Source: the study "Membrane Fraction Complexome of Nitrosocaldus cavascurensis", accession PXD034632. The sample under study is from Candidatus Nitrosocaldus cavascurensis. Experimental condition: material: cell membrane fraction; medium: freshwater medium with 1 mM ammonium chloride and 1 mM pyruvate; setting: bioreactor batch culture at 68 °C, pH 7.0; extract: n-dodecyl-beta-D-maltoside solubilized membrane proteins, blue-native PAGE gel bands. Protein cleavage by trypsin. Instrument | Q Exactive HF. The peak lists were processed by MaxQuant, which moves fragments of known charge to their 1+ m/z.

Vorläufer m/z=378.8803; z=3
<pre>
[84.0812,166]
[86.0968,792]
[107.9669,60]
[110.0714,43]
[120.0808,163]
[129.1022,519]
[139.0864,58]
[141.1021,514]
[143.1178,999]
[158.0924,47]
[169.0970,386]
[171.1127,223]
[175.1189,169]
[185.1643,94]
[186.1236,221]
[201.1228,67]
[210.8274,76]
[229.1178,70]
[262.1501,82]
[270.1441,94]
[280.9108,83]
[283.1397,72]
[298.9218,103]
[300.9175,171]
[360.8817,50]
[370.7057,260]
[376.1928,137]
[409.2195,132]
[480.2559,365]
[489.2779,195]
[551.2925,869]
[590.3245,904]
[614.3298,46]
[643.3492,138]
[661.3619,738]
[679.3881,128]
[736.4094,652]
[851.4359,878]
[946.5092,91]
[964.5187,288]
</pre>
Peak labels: y1 (175.12), y2 (262.15), y3 (409.22), y4 (480.26), y5 (551.29), y6 (679.39), y7 (736.41), y8 (851.44), y9 (964.52), b2 (171.11), y1-17 (158.09), y9-18 (946.51), a2 (143.12), int. GK (186.12), int. ID-28 (201.12), int. ID (229.12), K-17 immonium (84.08), L/I immonium (86.10), F immonium (120.08)
Call: AVIDGKAAFSR (prob. 0.99)
Modifications: none; Chemical formula: C50H83N15O15; Calculated monoisotopic mass: 1133.6193 Da; Precursor error: -0.2 ppm; Explained intensity: 57%; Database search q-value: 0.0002; Protein match: Peptide/opine/nickel ABC uptake transporter, substrate-binding protein (NCAV_0776, A0A2K5AQR5); Precursor neutral mass: 1133.619 Da; Order taken from the database: A1-V2